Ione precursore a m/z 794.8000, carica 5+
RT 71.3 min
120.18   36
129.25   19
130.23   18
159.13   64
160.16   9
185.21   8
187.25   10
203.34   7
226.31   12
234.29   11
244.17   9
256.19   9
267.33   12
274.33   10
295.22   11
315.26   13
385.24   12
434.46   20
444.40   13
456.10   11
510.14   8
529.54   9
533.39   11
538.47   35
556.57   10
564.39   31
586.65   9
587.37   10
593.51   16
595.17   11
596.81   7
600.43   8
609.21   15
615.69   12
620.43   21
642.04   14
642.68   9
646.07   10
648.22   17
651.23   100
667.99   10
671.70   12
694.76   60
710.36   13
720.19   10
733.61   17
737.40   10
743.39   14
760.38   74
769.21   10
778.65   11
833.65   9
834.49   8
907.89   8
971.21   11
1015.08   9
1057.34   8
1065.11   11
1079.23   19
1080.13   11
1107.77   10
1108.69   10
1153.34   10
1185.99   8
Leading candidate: KVQHAPPEMGPQPSAEASWQFFMSDKPLNLSVSLSK selected as M+1
ID confidence: low
Runners-up: KVQHAPPEMGPQ[Deamidated]PSAEASWQFFMSDKPLNLSVSLSK - very low; KVQHAPPEMGPQPSAEASWQFFMSDKPLN[Deamidated]LSVSLSK - very low
Fragment annotation, taking the likeliest candidate: 120.18 [immonium F]; 129.25 [y1-H2O]; 159.13 [immonium W]; 234.29 [y2]; 267.33 [y5++]; 434.46 [y4]; 444.40 [b8++]; 510.14 [b9++]; 529.54 [y10++ or b10-H2O++]; 533.39 [y5]; 538.47 [b10++]; 564.39 [b5]; 593.51 [y11++]; 620.43 [y6]; 651.23 [b12++ or y12++]; 694.76 [y13++]; 733.61 [y7]; 760.38 [y14++]; 778.65 [b15++]; 833.65 [y15++]; 971.21 [y17++]; 1015.08 [b19++]; 1079.23 [b20++]; 1107.77 [y19++]; 1185.99 [y11]

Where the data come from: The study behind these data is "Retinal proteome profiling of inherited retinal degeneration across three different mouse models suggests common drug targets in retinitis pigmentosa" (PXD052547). organism=Mus musculus. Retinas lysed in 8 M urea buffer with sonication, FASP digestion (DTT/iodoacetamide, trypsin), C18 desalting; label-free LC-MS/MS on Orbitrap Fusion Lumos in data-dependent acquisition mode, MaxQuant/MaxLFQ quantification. Sample details: material: retina; genotype: RhoP23H/WT heterozygous; health: retinitis pigmentosa model (autosomal dominant). Digestion: trypsin. Acquisition details: instrument Orbitrap Fusion Lumos, fragmentation HCD. Low-resolution MS/MS; allow 0.5 m/z on fragment masses.